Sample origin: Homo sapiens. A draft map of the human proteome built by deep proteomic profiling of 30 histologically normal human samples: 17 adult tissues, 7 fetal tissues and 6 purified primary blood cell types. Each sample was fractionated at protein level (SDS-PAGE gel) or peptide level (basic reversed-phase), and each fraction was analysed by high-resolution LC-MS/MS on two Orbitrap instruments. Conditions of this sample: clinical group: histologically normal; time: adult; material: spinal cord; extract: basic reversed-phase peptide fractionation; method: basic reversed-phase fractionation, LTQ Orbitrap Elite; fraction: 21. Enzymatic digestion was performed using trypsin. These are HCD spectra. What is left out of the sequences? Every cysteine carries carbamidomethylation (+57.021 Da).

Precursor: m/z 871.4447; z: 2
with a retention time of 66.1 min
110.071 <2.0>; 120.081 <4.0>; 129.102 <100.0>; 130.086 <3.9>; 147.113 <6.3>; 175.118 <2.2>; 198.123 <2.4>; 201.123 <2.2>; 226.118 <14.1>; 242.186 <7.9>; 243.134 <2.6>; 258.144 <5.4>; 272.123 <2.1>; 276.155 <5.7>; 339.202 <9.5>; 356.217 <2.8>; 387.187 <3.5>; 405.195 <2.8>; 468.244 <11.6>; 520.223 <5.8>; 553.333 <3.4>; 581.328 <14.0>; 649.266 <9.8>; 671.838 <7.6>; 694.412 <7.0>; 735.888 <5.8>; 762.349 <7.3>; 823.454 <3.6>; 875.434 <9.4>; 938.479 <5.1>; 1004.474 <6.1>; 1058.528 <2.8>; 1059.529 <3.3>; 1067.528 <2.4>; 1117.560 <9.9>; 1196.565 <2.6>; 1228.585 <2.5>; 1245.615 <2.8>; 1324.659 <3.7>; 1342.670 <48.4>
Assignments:
147.11 → y1
276.16 → y2
405.20 → y3
520.22 → y4
649.27 → y5
762.35 → y6
875.43 → y7
1004.47 → y8
1117.56 → y9
1245.62 → y10
1342.67 → y11
671.84 → y11++
735.89 → y12++
272.12 → b2
129.10 → y1-H2O
130.09 → y1-NH3
258.14 → y2-H2O
387.19 → y3-H2O
1228.59 → y10-NH3
1324.66 → y11-H2O
198.12 → int PQ-CO
226.12 → int PQ
242.19 → int IK
243.13 → int LE
339.20 → int PQL
356.22 → int LEL
468.24 → int PQLE
581.33 → int PQLEL
694.41 → int PQLELI
Peptide matches: {"[Carbamyl]-DIKPQLELIEDEEK": "confident"}
Modified residues: carbamylation on the N-terminus | Elemental formula: C75H124N18O29 | Theoretical neutral mass: 1740.8782 Da | Precursor error: -1.9 ppm | Matched intensity: 91% | Organism: Homo sapiens